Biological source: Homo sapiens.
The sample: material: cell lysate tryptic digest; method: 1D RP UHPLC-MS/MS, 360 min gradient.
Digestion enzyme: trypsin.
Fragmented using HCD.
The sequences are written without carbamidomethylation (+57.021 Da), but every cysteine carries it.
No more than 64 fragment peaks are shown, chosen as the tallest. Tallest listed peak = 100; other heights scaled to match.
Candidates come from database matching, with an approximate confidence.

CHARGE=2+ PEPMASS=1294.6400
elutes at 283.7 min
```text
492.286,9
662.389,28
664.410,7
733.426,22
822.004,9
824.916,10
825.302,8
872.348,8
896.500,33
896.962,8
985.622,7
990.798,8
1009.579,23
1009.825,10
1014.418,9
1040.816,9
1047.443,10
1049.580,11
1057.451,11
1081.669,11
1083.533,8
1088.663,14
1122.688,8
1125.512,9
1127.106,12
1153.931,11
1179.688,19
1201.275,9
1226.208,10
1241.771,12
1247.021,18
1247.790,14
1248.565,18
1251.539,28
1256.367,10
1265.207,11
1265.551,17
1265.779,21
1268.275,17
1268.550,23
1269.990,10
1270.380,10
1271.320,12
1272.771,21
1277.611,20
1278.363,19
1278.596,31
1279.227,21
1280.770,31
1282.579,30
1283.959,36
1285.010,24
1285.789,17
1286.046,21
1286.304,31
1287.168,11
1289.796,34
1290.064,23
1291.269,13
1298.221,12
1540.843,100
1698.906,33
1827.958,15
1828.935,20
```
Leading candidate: TVDGMQQEGTPYTGILYAGIMLTK via the M+1 peak [0.80]
Peak annotations: 492.286 [y4]; 662.389 [y6]; 733.426 [y7]; 872.348 [b8-NH3]; 896.500 [y8]; 1009.579 [y9]; 1047.443 [b10]; 1179.688 [y11]; 1540.843 [y14]; 1698.906 [y16]; 1827.958 [y17]